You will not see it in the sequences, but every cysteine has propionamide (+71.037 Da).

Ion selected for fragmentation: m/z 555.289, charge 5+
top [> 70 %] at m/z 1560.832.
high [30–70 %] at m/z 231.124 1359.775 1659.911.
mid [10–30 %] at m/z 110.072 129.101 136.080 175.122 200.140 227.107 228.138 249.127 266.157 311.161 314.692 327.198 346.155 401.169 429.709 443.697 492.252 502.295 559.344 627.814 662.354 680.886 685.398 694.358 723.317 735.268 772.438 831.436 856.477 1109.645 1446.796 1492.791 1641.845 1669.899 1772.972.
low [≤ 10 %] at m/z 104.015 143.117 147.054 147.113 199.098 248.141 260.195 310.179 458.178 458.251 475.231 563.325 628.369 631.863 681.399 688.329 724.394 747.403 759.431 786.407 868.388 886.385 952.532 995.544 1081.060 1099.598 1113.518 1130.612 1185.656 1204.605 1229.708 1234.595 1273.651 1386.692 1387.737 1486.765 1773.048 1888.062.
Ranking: {"KHPECGYNLVNSPHLRPAWVLDR": 0.99}
Chemical formula: C124H190N38O33S; Theoretical neutral mass: 2771.4078 Da; Explained intensity: 44%; Bonds covered: 14 of 22; Protein match: Glycogen debranching enzyme (agla, A0A8C4DB78); Measured neutral mass: 2771.409 Da; Stretches of unproven order: K1-H2, P3-E4, C5-G6, L15-R16, P17-W19, V20-D22
Ion assignments:
* 1560.832 = y13
* 1359.775 = y11
* 1659.911 = y14
* 723.317 = b6
* 856.477 = y7
* 1446.796 = y12
* 266.157 = b2
* 443.697 = b7++
* 175.122 = y1
* 492.252 = b4
* 1772.972 = y15
* 110.072 = immonium H
* 502.295 = y4
* 475.231 = b4-NH3
* 886.385 = b7
* 563.325 = y9++
* 631.863 = y10++
* 995.544 = y8-NH3
* 868.388 = b7-H2O
* 1113.518 = b9

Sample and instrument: Sample source (organism): Dicentrarchus labrax. Conditions of this sample: run type: pooled QC. The proteins underwent trypsin digestion. Instrument = TripleTOF 5600.